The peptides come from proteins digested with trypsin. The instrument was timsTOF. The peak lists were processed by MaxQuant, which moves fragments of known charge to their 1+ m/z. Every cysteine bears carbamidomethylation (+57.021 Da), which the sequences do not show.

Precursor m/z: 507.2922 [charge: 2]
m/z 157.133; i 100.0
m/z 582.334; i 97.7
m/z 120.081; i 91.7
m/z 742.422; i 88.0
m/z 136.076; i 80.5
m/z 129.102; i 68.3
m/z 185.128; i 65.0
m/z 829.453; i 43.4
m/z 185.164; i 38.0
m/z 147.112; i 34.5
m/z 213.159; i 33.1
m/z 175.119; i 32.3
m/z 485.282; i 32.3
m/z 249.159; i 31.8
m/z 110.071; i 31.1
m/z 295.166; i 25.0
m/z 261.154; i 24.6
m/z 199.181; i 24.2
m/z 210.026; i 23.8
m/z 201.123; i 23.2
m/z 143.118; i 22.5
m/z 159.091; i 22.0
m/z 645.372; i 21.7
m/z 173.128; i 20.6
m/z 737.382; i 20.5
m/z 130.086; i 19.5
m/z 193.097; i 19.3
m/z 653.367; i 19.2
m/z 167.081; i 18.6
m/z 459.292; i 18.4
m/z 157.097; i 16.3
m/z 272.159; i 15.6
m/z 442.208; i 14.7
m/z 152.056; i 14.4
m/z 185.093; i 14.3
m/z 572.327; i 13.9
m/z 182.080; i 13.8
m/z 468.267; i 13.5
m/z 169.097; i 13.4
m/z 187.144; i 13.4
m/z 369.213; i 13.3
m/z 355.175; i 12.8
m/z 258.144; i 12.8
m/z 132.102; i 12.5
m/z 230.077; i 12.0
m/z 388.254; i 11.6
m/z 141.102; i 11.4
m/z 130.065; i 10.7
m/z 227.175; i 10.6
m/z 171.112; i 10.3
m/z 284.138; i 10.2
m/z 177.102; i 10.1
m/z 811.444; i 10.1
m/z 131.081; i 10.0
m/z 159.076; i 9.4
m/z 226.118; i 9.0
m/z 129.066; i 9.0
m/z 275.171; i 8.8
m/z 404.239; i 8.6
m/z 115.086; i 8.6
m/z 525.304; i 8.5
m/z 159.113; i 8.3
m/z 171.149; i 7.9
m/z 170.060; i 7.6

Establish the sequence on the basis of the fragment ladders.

Precursor m/z 507.2922, charge 2+, neutral mass 1012.570 Da.

Starting from water plus a proton (19.018), the y series reads from the C-terminus:
y1 147.112: +128.094 = K
y2 275.171: +128.059 = Q
y3 388.254: +113.083 = L/I
y4 459.292: +71.038 = A
y5 645.372: +186.080 = W
y6 742.422: +97.050 = P
y7 829.453: +87.031 = S
MH+ minus the last y ion: 184.12 = a gap (could be A + L/I, in either order)

The b series goes from the N-terminus, and its starting value is a proton (1.007):
b2 185.128: +184.121 = a gap (could be A + L/I, in either order)
b3 272.159: +87.031 = S
b4 369.213: +97.054 = P

Together the steps give [gap 184.121]SPWALQK, with each open stretch written as its mass. L is written for L/I.

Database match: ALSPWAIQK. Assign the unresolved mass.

- AL: calculated 184.121, observed 184.121
The whole peptide comes to 1012.571 Da, against 1012.570 measured.

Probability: 99%
Ions assigned: a2 = 157.133, y6 = 742.422, y1-H2O = 129.102, b2 = 185.128, y7 = 829.453, y1 = 147.112, imm. W = 159.091, y5 = 645.372, y1-NH3 = 130.086, y4 = 459.292, b3 = 272.159, SPWA internal = 442.208, b4 = 369.213, PWA internal = 355.175, y2-NH3 = 258.144, y3 = 388.254, y7-H2O = 811.444, y2 = 275.171